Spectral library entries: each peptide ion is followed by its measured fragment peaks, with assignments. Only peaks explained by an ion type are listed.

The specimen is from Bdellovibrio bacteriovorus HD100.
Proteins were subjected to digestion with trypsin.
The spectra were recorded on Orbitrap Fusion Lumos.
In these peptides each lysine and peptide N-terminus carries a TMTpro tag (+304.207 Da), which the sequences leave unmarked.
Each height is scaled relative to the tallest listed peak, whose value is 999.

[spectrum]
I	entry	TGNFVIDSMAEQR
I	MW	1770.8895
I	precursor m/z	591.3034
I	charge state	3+
# m/z	relative abundance	assignment
577.325	999	b3
724.393	967	b4
836.354	554	y7
949.438	535	y8
721.327	481	y6
120.080	337	immonium F
823.460	327	b5
696.398	300	a4
503.256	217	y4
303.177	165	y2
634.296	122	y5
175.118	88	y1
463.283	82	b2
406.262	74	b1
286.151	63	y2-17
334.105	59	int(DSM)
549.331	54	a3
432.219	53	y3
795.469	48	a5
1048.509	48	y9
818.345	45	y7-18
931.431	36	y8-18
316.095	35	int(DSM-18)
229.117	34	int(ID)
Reliability: 99%

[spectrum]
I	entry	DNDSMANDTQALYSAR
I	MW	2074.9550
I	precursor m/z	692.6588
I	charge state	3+
# m/z	relative abundance	assignment
736.342	999	b4
649.311	606	b3
680.371	506	y6
718.332	420	b4-18
867.383	393	b5
496.251	362	y4
609.334	318	y5
808.430	309	y7
909.478	278	y8
333.187	235	y3
1138.547	227	y10
938.418	225	b6
534.284	156	b2
1024.501	146	y9
839.388	141	a5
420.241	129	b1
175.119	98	y1
1209.585	98	y11
791.405	95	y7-17
849.371	93	b5-18
708.347	85	a4
246.156	75	y2
230.077	72	int(ND)
1121.524	66	y10-17
316.161	61	y3-17
301.113	61	int(AND)
1052.464	60	b7
1192.563	54	y11-17
Reliability: 99%